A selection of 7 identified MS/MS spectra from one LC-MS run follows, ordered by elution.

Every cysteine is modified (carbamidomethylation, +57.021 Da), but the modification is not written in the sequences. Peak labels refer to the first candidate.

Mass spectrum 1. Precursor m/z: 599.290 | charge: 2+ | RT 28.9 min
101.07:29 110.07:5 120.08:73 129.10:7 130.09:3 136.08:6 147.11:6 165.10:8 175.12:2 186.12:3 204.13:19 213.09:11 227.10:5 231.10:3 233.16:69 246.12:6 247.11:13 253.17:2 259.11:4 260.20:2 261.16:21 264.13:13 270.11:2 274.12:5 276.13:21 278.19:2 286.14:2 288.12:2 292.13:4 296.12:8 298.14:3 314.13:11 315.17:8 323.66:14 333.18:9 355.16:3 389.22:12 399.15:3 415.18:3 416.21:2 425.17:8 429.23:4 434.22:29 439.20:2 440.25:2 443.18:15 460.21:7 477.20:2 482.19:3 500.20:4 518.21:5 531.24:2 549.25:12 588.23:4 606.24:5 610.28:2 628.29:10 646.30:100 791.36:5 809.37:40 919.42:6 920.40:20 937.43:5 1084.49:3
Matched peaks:
101.07 immonium Q
120.08 immonium F
129.10 y1-H2O
130.09 y1-NH3
136.08 immonium Y
147.11 y1
186.12 y2-H2O
204.13 y2
213.09 internal PD
231.10 internal TE
233.16 a2
261.16 b2
264.13 internal QY-CO
270.11 internal TEG-H2O
276.13 internal FQ
288.12 internal TEG
292.13 internal QY
296.12 internal PDT-H2O
314.13 internal PDT
315.17 y3-H2O
323.66 y6 2+
333.18 y3
389.22 b3
416.21 y4-H2O
434.22 y4
439.20 internal FQY
443.18 internal PDTE
460.21 y8-H2O 2+
477.20 internal YPDT
500.20 internal PDTEG
531.24 y5-H2O
549.25 y5
628.29 y6-H2O
646.30 y6
791.36 y7-H2O
809.37 y7
919.42 y8-H2O
920.40 y8-NH3
937.43 y8
1084.49 y9
Candidates, best first:
  LFQYPDTEGK - 0.99

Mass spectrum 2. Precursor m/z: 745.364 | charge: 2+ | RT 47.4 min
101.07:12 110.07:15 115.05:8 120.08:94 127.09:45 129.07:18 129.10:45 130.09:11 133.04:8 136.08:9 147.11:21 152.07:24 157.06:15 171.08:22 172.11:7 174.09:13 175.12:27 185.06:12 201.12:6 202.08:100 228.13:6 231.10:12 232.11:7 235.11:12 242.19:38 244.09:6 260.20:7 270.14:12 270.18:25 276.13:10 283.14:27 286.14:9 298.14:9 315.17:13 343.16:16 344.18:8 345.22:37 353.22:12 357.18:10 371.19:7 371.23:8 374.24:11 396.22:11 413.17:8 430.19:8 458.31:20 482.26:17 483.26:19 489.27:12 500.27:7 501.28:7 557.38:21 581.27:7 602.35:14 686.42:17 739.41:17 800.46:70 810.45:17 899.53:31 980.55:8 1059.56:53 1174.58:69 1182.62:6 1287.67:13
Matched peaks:
133.04 immonium C(cam)
174.09 a2
175.12 y1
185.06 b2-NH3
202.08 b2
228.13 internal NL
244.09 internal NE
270.18 internal VIG
298.14 b3-NH3
315.17 b3
343.16 internal NLD
345.22 y3
413.17 b4-NH3
430.19 b4
458.31 y4
557.38 y5
686.42 y6
800.46 y7
899.53 y8
1059.56 y9
1174.58 y10
1287.67 y11
Candidates, best first:
  SNLDCVNEVIGIR isolated at M+1 - 0.90

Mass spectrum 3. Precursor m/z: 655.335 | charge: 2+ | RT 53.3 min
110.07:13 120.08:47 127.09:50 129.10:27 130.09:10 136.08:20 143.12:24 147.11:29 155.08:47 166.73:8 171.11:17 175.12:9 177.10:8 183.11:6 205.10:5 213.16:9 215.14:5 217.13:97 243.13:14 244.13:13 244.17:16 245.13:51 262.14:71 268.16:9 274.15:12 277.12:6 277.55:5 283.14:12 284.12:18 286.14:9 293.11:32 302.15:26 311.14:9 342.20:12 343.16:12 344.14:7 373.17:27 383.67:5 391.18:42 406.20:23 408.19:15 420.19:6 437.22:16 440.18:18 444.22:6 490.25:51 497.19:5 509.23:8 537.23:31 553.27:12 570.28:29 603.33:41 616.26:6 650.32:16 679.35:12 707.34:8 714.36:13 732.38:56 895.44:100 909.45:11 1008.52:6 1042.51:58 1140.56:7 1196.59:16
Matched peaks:
120.08 immonium F
127.09 internal GP-CO
129.10 y1-H2O
130.09 y1-NH3
136.08 immonium Y
143.12 a2
147.11 y1
155.08 internal GP
171.11 b2
213.16 internal IV
215.14 internal EI-CO
217.13 internal PF-CO
243.13 internal EI
244.13 y2-H2O
245.13 internal PF
262.14 y2
268.16 b3
283.14 internal FY-CO
293.11 internal YE
302.15 internal GPF
311.14 internal FY
342.20 internal EIV
344.14 internal VED
373.17 y3-H2O
391.18 y3
406.20 internal YEI
408.19 internal PFY
440.18 internal FYE
490.25 y4
537.23 internal PFYE
553.27 internal FYEI
570.28 y9 2+
603.33 y5
650.32 internal PFYEI
679.35 a6
707.34 b6
714.36 y6-H2O
732.38 y6
895.44 y7
1042.51 y8
1196.59 y10
Candidates, best first:
  IGPFYEIVEDK - 0.99

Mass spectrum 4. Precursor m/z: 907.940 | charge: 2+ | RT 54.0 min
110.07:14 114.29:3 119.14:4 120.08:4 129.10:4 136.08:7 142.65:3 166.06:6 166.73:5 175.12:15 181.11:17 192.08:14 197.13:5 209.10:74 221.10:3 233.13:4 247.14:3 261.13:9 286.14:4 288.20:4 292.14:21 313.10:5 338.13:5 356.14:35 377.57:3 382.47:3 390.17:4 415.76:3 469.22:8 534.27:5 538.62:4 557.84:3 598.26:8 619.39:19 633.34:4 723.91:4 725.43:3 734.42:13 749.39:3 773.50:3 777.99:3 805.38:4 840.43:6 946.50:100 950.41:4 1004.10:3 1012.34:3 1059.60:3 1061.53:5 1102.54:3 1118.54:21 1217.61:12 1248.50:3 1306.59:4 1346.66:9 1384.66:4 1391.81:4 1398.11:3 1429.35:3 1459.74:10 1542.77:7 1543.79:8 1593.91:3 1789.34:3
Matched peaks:
110.07 immonium H
120.08 immonium F
175.12 y1
181.11 a2
209.10 b2
233.13 internal M(+15.99)L-CO
261.13 internal M(+15.99)L
286.14 internal EVG
288.20 y2
292.14 b3-CH4SO
338.13 b3-H2O
356.14 b3
390.17 internal M(+15.99)LE
469.22 b4
534.27 b5-CH4SO
598.26 b5
619.39 y5
633.34 b6-CH4SO
734.42 y6
805.38 b8-CH4SO
946.50 y8
1061.53 y9
1118.54 y10
1217.61 y11
1346.66 y12
1459.74 y13
1542.77 y14-CH4SO
1543.79 y14-CH4SO iso1
Candidates, best first:
  AHM(+15.99)LEVGDPDDLAFLR - 0.99

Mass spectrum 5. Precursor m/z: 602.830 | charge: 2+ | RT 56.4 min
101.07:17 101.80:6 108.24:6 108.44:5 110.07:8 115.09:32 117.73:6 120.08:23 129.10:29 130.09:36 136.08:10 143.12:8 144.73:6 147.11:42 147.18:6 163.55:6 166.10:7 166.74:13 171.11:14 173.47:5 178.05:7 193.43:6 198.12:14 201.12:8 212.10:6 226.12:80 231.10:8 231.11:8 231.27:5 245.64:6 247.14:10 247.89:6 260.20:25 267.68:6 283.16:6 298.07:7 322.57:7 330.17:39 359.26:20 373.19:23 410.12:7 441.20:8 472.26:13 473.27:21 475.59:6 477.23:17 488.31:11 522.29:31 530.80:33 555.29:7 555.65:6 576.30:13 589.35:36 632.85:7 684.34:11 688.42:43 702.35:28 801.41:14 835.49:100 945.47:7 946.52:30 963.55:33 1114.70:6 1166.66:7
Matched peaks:
101.07 immonium Q
120.08 immonium F
129.10 y1-H2O
130.09 y1-NH3
147.11 y1
198.12 internal PQ-CO
201.12 internal VT
226.12 internal PQ
231.10 internal TE
247.14 internal FV
260.20 y2
330.17 internal VTE
359.26 y3
373.19 internal PQF
472.26 internal PQFV
473.27 y8-H2O 2+
477.23 internal FVTE
488.31 y4
522.29 y9-NH3 2+
530.80 y9 2+
589.35 y5
688.42 y6
702.35 internal PQFVTE
835.49 y7
945.47 b8
946.52 y8-NH3
963.55 y8
Candidates, best first:
  (+43.01)-TPQFVTEVIK - 0.99

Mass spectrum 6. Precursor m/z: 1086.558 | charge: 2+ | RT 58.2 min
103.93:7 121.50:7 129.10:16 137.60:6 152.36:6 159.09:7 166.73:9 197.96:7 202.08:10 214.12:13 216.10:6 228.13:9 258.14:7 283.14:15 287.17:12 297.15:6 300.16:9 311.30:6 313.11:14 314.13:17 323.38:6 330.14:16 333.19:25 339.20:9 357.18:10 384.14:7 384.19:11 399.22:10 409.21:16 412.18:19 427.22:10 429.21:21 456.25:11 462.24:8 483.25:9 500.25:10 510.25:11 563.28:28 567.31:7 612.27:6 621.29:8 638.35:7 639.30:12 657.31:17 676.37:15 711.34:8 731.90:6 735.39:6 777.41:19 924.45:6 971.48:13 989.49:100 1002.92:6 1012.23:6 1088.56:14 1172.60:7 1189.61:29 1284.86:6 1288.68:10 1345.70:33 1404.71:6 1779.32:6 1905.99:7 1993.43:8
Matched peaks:
129.10 y1-H2O
159.09 immonium W
202.08 internal NS
214.12 b2
216.10 internal SAG
228.13 internal AGV
258.14 internal GVT
283.14 b3-H2O
300.16 internal VAE
314.13 internal PDT
330.14 internal NSAG
333.19 y2
357.18 internal GVAE
399.22 internal VAEV
412.18 b5-NH3
427.22 internal PDTI
429.21 b5
462.24 y3
563.28 y4
657.31 internal PDTITE
676.37 y5
711.34 b8-NH3
777.41 y6
971.48 y8-H2O
989.49 y8
1088.56 y9
1189.61 y10
1288.68 y11
1345.70 y12
Candidates, best first:
  VNSAGVAEVGVTVPDTITEWK - 0.99

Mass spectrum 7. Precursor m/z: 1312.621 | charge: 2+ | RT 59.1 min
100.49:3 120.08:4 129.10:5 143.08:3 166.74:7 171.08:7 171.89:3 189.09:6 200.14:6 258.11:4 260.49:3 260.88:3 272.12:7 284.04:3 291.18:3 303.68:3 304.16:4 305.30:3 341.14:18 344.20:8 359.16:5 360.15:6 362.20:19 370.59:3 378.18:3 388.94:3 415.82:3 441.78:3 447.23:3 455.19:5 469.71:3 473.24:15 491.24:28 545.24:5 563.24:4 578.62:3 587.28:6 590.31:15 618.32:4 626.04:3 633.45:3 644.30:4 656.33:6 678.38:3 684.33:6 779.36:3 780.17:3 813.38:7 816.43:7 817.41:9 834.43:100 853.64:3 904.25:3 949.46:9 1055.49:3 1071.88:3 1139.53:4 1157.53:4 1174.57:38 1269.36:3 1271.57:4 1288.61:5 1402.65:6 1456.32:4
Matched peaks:
120.08 immonium F
129.10 y1-H2O
171.08 b2-H2O
189.09 b2
272.12 b3-H2O
304.16 internal FGV
341.14 internal PQD
344.20 y3-H2O
359.16 b4-H2O
360.15 internal DPF
362.20 y3
473.24 y4-H2O
491.24 y4
563.24 b6-H2O
587.28 internal PFVEN
590.31 y5
684.33 internal PQDPFV
816.43 y7-H2O
817.41 y7-NH3
834.43 y7
949.46 y8
1174.57 y10
1288.61 y11
1402.65 y12
Candidates, best first:
  TSTSFGVNIDSLNNPQDPFVENTK - 0.90

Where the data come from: Sampled organism(s): Homo sapiens. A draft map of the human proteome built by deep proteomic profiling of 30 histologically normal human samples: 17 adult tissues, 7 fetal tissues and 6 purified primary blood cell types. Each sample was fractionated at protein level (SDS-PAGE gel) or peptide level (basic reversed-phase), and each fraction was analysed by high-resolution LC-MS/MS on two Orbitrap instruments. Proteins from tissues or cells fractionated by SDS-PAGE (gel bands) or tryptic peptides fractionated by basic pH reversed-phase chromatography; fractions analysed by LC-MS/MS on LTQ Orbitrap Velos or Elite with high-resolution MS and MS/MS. The method of fragmentation was HCD.